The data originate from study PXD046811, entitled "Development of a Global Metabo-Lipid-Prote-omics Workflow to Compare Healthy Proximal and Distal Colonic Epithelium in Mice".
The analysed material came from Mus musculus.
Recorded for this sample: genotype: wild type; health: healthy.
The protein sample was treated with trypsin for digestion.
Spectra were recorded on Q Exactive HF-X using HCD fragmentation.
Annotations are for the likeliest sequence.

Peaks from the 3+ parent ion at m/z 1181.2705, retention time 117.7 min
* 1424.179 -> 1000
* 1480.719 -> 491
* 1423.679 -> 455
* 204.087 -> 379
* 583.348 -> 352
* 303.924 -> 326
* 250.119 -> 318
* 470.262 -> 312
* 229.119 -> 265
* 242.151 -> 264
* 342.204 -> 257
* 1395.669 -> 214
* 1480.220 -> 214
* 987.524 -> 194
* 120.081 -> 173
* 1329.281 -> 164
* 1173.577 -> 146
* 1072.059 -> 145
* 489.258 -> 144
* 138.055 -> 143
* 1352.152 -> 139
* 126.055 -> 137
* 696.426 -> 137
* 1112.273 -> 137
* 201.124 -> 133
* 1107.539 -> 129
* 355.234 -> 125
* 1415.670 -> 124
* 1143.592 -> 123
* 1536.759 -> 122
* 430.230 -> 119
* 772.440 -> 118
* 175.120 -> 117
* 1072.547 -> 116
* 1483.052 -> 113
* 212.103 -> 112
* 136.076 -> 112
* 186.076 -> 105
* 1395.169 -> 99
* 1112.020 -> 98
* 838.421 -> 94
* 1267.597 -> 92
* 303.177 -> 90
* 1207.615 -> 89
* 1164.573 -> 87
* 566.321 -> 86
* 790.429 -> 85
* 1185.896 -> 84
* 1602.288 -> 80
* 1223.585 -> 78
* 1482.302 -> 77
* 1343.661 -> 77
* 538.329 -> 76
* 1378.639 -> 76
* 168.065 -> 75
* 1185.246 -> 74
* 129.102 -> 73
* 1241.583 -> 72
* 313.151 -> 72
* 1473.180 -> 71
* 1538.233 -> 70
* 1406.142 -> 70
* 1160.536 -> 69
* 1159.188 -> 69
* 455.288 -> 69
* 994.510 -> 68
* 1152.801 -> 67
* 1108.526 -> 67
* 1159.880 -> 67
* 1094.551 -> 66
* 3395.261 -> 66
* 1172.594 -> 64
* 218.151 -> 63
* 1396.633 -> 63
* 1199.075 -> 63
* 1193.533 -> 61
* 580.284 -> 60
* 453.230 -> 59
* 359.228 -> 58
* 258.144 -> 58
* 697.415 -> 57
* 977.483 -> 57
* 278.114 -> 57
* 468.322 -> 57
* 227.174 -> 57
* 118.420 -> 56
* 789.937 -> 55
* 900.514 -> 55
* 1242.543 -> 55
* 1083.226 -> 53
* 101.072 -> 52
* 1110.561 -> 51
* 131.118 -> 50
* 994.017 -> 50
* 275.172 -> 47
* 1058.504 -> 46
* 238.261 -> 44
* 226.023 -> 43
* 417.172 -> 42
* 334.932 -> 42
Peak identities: 175.120: y1; 303.177: y2; 489.258: y3; 772.440: y6; 900.514: y7; 987.524: y8; 994.017: y17++; 1072.059: y18++; 1207.615: y21++; 1395.169: y24++; 1423.679: y25++; 1480.220: y26++; 1536.759: y27++; 229.119: b2; 342.204: b3; 470.262: b4; 583.348: b5; 696.426: b6; 453.230: b4-NH3; 566.321: b5-NH3; 1110.561: b10-H2O; 201.124: a2; 258.144: internal-LGS; 355.234: internal-LLQ; 468.322: internal-LLQL; 101.072: Imm-Q; 120.081: Imm-F; 994.510: y17++ isotope; 1395.669: y24++ isotope; 1424.179: y25++ isotope; 1480.719: y26++ isotope
ID: DLLQLLGSC[+57.0215]QEAARPQLAEFQADSQGLLWQR (almost certain)
Modifications: carbamidomethylation on C9 | Elemental formula: C154H245N45O49S | Calculated monoisotopic mass: 3540.7784 Da | Error: +3.2 ppm | Bond coverage: 15 of 30 | Organism: Mus musculus | Order not shown by the fragments: D1-L2, S8-Q10, E11-A13, P15-D23, G26-L28